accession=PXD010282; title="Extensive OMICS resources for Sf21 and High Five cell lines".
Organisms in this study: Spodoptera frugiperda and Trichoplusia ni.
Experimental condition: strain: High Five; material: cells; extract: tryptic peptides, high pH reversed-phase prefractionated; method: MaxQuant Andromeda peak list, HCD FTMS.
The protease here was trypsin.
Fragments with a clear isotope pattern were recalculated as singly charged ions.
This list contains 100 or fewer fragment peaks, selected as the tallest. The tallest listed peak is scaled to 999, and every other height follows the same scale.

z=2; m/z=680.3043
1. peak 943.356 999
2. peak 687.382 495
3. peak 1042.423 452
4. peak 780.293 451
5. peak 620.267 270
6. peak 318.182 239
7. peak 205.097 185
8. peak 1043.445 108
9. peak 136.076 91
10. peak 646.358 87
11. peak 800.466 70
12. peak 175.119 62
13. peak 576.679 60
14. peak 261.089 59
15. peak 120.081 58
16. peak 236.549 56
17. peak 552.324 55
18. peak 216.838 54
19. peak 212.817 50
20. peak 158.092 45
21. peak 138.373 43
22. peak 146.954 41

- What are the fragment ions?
  - y1, 175.119
- y5, 620.267
- y6, 780.293
- y7, 943.356
- y8, 1042.423
- b2, 205.097
- b3, 318.182
- y1-NH3, 158.092
- imm. F, 120.081
- imm. Y, 136.076

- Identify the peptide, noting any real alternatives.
  GFIVYC[+57.0215]PC[+57.0215]MGR (99%)